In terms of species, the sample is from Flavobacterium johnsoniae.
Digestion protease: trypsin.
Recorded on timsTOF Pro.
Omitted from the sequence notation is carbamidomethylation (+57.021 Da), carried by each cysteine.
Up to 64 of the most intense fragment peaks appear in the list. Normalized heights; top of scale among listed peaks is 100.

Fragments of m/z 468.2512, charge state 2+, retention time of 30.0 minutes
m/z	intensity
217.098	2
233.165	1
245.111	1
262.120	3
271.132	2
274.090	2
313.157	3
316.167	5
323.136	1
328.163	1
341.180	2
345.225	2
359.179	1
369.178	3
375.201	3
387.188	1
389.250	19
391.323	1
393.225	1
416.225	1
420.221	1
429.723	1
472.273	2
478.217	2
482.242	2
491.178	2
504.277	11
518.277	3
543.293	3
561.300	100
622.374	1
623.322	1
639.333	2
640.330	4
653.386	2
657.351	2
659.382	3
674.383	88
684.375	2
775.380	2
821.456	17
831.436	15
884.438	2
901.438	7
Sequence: NFIGDTIR (prob. 0.99)
Modifications: none | Calculated mass: 934.4872 Da | Error: +0.7 ppm | Cleavages seen: 5 of 7 | Precursor neutral mass: 934.488 Da | Residues whose order the peaks leave open: T6-R8
Assigned peaks: y3 +TIR at 389.250 | y4 +D at 504.277 | y5 +G at 561.300 | y6 +I at 674.383 | y7 +F at 821.456 | b2 +NF at 262.120 | b3 +I at 375.201 | y5-H2O at 543.293 | y6-NH3 at 657.351 | int IGDT at 387.188